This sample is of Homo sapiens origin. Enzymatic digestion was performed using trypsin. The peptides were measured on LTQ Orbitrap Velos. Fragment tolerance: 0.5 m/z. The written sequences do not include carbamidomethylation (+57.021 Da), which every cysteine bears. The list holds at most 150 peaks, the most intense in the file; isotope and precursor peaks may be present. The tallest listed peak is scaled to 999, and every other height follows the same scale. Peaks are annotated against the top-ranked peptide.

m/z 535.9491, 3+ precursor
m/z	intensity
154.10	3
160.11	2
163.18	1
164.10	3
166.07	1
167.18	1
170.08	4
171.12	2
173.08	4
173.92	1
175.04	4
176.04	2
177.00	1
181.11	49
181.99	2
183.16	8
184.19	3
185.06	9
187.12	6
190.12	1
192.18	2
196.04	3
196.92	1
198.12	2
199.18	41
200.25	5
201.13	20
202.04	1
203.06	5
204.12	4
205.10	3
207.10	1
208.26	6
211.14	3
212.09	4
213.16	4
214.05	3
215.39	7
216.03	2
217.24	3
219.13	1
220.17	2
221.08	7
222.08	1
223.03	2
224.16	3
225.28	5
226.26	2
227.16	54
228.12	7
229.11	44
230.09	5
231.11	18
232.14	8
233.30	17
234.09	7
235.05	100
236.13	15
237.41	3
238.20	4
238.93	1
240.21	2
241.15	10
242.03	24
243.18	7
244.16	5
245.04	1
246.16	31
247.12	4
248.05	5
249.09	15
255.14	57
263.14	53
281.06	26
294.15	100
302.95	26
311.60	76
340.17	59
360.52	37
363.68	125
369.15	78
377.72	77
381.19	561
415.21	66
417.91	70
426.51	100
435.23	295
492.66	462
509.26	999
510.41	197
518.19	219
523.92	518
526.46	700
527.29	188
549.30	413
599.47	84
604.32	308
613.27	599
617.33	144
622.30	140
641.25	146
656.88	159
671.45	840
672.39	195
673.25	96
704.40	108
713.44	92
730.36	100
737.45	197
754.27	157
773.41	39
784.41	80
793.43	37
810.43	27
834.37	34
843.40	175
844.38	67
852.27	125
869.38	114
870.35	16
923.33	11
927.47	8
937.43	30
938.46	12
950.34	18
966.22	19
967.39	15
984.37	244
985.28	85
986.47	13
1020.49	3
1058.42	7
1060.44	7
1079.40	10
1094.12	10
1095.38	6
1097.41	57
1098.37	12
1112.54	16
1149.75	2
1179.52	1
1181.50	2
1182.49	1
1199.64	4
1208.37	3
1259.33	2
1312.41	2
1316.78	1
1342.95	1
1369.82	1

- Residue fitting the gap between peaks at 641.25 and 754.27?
  Here the gap is 113.02, a match for leucine or isoleucine (L/I) with its residue mass of 113.08.

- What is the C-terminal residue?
  Arginine [R].

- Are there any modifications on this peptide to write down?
  Yes; a heavy SILAC label on R13.

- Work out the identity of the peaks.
  y1 181.11; y2 294.15; y3 381.19; y4 509.26; y4 2+ 255.14; y5 622.30; y5 2+ 311.60; y6 737.45; y12 2+ 730.36; b5 641.25; b6 754.27; b6 2+ 377.72; b7 869.38; b7 2+ 435.23; b8 984.37; b8 2+ 492.66; b9 1097.41; b9 2+ 549.30; b10 2+ 613.27; b11 2+ 656.88; b12 2+ 713.44; y7-H2O 834.37; y7-H2O 2+ 417.91; b12-H2O 2+ 704.40; b10-H2O 2+ or y5-H2O 604.32; y7 or b7-NH3 852.27; y4 isotope 510.41; b7 isotope 870.35; b8 isotope 985.28; b9 isotope 1098.37

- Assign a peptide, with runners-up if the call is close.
  FHQLDIDDLQSIR(+6.02) (very strong, 99%)

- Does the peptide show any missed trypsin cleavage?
  No.

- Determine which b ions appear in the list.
  b5, b6, b7, b8, b9, b10, b11 and b12.